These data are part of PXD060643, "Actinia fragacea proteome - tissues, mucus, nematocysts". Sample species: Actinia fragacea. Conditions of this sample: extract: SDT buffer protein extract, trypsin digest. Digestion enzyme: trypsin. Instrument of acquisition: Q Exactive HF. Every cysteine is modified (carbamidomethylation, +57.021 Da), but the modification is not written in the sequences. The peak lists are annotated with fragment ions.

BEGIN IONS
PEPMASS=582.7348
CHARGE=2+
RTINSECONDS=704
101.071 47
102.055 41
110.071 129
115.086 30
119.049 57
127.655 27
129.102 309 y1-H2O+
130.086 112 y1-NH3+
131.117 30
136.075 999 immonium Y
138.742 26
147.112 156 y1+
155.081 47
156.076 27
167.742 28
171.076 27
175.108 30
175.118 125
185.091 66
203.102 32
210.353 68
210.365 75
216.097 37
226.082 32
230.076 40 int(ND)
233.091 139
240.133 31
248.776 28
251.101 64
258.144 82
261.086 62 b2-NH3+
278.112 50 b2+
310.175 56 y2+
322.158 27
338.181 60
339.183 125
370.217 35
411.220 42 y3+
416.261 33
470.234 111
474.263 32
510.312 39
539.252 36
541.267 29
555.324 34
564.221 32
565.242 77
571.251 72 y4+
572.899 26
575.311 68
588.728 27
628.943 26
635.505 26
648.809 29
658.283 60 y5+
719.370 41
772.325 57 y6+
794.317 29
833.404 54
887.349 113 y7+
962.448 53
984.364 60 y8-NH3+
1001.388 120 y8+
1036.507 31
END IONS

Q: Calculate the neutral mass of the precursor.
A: From (m/z − 1.00728) × 2 we get 1163.455 Da.

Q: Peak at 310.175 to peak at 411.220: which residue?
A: The observed gap, 101.045, agrees with the residue mass of threonine (T), 101.048.

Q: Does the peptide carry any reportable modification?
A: Nope.

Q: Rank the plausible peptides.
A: YNDNSCTYK (0.99)

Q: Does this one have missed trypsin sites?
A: None were missed.